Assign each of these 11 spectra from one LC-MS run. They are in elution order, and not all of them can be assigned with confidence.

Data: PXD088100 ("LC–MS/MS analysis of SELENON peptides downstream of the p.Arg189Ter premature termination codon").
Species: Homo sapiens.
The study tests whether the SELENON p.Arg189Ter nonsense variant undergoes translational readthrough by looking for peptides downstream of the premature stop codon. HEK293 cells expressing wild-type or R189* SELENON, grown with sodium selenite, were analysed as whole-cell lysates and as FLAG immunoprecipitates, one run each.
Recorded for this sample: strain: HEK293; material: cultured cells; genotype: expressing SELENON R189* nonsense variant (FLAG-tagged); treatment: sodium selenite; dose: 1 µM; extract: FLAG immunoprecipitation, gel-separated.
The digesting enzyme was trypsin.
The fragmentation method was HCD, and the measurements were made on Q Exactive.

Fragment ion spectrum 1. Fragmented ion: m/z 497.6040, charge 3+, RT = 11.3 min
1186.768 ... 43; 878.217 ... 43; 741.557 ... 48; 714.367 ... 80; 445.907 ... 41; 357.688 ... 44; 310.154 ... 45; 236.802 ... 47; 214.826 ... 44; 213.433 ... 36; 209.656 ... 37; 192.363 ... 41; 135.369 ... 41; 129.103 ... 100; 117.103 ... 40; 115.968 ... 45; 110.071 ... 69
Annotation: 714.367 y6 | 357.688 y6++ | 310.154 b3 | 110.071 immonium H
Best match: ATHPNKKPFTGHR, possible, 60%

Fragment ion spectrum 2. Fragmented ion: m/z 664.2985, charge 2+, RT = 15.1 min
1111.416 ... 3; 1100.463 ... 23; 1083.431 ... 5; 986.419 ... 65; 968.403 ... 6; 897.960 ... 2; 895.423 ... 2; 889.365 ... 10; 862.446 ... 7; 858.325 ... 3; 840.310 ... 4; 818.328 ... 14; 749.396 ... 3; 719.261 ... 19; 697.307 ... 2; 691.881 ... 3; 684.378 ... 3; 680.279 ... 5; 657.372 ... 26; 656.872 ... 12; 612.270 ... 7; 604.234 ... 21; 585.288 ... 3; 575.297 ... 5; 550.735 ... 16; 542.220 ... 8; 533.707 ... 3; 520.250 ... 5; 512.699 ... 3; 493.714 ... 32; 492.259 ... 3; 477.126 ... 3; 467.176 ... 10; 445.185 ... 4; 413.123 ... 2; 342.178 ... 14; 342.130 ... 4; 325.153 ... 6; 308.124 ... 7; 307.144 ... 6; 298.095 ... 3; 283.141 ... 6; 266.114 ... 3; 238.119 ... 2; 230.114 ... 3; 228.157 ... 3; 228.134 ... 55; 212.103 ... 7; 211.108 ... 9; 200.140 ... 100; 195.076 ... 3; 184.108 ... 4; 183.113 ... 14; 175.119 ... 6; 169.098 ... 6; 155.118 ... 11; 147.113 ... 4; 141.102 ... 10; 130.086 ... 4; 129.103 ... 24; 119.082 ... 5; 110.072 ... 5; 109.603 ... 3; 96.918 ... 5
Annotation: no assignments
Best match: not identified

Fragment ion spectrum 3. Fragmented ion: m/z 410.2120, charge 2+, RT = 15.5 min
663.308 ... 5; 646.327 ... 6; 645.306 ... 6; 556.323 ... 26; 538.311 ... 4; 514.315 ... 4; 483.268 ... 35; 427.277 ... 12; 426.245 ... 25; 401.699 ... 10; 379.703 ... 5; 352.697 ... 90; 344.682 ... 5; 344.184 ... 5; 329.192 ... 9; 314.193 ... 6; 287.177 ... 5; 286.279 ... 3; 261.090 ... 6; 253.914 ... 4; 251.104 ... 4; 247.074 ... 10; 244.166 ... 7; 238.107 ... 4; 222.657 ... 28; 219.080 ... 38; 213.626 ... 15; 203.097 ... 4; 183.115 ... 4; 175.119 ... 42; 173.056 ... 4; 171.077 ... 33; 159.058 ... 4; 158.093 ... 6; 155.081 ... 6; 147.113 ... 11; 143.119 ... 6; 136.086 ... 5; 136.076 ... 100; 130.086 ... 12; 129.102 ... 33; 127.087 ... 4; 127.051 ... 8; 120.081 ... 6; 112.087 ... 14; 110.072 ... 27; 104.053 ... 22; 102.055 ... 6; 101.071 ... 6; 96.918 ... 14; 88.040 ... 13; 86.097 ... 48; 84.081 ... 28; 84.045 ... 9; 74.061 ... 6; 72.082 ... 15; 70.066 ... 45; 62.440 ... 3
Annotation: no assignments
Best match: no confident match

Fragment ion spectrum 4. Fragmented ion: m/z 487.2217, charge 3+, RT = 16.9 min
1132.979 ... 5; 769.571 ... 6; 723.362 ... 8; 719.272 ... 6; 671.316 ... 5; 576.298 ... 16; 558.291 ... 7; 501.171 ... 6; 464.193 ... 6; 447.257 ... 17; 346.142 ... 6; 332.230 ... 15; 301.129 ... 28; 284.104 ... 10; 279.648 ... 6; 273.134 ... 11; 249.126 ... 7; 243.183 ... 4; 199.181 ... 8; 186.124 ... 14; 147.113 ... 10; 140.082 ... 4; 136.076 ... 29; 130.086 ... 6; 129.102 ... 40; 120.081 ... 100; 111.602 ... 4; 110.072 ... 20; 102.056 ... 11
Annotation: no assignments
Best match: unassigned

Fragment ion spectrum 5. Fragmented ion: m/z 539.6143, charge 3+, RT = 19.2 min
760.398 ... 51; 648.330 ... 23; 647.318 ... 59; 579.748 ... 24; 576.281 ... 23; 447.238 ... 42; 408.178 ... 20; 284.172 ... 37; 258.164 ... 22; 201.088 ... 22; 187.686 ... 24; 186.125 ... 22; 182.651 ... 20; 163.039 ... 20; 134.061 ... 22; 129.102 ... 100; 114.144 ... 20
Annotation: 284.172 y2 | 447.238 y3 | 576.281 y4 | 647.318 y5 | 760.398 y6 | 186.125 b2 | 129.102 y1-H2O | 201.088 int(EA)
Best match: GKEAIETQLAEYHK, probable, 90%
Error: +0.3 ppm
Matched intensity: 65%
Backbone bonds with an ion: 6 of 13
Organism: Homo sapiens

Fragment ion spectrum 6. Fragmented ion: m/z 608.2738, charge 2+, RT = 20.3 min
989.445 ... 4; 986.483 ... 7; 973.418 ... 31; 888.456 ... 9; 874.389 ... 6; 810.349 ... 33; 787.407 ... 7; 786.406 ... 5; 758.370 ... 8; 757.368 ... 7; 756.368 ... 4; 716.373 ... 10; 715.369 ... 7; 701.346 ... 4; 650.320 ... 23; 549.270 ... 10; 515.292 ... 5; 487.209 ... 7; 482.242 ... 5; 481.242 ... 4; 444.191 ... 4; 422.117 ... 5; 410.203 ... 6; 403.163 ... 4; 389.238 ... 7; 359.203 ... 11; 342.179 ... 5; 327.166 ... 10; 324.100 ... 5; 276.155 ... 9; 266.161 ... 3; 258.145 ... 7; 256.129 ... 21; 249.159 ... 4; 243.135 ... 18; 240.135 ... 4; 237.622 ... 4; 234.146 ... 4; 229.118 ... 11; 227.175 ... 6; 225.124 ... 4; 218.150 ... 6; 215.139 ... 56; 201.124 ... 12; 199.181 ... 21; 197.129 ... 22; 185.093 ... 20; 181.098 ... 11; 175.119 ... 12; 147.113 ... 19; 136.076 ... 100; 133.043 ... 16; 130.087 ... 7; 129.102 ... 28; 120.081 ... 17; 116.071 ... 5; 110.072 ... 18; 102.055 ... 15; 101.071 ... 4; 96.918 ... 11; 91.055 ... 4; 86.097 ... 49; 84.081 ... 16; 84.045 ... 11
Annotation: 147.113 y1 | 276.155 y2 | 389.238 y3 | 549.270 y4 | 650.320 y5 | 810.349 y6 | 973.418 y7 | 487.209 y7++ | 243.135 b2 | 129.102 y1-H2O | 130.087 y1-NH3 | 258.145 y2-H2O | 225.124 b2-H2O | 102.055 a1 | 215.139 a2 | 324.100 int(YC[Carbamidomethyl]) | 403.163 int(C[Carbamidomethyl]LE) | 422.117 int(C[Carbamidomethyl]TC[Carbamidomethyl]) | 84.045 immonium E-H2O | 84.081 immonium K-NH3 | 86.097 immonium L/I | 133.043 immonium C(cam) | 136.076 immonium Y
Best match: ELYC[Carbamidomethyl]TC[Carbamidomethyl]LEK, confident, 99%
Error: +1.6 ppm
Matched intensity: 58%
Backbone bonds with an ion: 7 of 8
Organism: Homo sapiens

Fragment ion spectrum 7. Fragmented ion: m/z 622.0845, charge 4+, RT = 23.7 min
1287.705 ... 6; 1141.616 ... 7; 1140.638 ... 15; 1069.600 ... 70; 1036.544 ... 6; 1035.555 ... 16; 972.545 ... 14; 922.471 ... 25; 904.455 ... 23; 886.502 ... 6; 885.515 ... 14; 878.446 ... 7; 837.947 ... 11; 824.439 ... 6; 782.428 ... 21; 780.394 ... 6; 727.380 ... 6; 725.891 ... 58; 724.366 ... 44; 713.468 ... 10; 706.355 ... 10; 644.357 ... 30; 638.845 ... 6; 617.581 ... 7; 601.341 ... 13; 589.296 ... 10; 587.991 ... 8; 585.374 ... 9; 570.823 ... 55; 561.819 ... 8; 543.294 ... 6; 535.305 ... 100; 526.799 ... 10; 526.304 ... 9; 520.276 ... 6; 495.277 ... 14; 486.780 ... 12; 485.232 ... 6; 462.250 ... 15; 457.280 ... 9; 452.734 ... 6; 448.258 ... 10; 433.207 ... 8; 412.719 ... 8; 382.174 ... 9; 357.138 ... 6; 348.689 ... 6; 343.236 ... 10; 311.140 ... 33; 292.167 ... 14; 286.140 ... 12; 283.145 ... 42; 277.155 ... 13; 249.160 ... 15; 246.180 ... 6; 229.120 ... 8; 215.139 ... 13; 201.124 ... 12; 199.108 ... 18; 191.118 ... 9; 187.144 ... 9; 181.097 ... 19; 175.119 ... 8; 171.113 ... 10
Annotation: no assignments
Best match: unassigned

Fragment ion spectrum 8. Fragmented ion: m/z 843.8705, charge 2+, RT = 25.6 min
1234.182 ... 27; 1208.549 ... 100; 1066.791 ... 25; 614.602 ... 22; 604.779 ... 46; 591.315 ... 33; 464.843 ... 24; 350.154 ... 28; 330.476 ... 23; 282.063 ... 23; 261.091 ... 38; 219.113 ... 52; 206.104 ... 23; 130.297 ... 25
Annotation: 591.315 y5 | 1208.549 y10 | 604.779 y10++ | 219.113 b2 | 350.154 b3 | 261.091 int(ME)
Best match: FAMEPEEFDSDTLR, probable, 90%
Error: +1.3 ppm
Matched intensity: 61%
Backbone bonds with an ion: 4 of 13
Organism: Homo sapiens

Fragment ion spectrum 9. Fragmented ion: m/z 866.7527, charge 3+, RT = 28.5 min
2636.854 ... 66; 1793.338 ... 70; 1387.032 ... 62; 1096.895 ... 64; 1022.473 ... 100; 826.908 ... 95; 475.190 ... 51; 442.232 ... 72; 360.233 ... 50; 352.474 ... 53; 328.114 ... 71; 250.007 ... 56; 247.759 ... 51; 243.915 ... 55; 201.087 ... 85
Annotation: 1022.473 y17++ | 201.087 b2 | 442.232 b5 | 328.114 int(PDD)
Best match: AELGALPDDFIDSLEKTDDDKYK, possible, 60%

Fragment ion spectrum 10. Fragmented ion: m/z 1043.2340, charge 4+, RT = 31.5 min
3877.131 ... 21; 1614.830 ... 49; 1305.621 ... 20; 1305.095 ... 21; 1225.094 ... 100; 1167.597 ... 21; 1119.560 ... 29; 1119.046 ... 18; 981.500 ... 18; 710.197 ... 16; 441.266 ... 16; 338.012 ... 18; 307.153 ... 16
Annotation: 981.500 y8 | 1167.597 y9 | 1614.830 y13 | 1119.046 y19++ | 1225.094 y21++ | 1305.095 y22++
Best match: GGVTENTSYYIFTQC[Carbamidomethyl]PDGAFEAFPVHNWYNFTPLAR, possible, 60%

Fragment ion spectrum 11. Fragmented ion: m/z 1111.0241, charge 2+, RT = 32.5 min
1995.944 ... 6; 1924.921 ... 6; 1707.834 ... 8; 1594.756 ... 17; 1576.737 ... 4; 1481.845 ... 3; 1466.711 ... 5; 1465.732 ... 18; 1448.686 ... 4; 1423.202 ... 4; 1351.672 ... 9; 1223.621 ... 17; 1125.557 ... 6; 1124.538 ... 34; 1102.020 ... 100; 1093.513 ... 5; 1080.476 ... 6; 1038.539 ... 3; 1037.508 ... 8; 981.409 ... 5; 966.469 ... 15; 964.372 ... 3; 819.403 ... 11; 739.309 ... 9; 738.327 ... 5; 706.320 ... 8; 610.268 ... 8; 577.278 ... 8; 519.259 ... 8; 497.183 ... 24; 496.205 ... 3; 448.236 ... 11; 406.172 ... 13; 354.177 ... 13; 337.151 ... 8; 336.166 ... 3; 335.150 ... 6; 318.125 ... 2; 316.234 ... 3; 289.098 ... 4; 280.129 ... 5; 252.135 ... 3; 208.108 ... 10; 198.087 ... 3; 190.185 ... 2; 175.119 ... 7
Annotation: no assignments
Best match: not identified